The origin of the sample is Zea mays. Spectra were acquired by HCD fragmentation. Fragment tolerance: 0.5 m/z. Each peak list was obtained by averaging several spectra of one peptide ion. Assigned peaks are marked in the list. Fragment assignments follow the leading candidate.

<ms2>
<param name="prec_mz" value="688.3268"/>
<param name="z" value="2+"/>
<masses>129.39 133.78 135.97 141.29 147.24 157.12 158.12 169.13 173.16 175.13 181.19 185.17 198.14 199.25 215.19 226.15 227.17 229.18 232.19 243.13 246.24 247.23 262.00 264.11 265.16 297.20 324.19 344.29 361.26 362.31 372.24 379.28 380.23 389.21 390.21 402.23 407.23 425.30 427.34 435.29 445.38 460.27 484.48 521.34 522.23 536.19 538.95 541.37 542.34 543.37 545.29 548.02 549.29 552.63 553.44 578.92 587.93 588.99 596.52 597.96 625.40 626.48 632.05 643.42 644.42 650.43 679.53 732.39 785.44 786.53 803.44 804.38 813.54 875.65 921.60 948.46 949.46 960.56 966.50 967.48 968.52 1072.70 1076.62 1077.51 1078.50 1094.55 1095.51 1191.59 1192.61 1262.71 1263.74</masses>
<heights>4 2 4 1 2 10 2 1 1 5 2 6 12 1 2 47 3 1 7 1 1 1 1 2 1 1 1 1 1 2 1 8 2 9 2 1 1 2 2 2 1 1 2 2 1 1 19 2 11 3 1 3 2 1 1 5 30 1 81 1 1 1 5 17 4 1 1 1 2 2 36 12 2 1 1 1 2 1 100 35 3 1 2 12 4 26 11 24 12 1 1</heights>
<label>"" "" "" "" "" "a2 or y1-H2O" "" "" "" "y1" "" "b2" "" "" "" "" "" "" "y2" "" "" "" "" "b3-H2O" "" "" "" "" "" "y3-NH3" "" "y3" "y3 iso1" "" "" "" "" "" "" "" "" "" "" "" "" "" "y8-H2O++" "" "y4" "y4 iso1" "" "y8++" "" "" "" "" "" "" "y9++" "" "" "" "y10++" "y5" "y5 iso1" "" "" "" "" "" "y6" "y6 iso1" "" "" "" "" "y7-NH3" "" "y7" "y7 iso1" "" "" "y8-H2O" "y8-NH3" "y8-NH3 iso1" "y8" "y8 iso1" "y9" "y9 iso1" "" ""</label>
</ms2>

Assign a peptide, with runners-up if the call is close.
1. IAPQYC[Carbamidomethyl]TYFGR, 99%

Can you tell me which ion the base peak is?
That peak, m/z 966.50, is y7: the last 7 residues (YCTYFGR), charge 1+.

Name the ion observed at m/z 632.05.
The peak at m/z 632.05 comes from y10++, that is, the last 10 residues (APQYCTYFGR), charge 2+.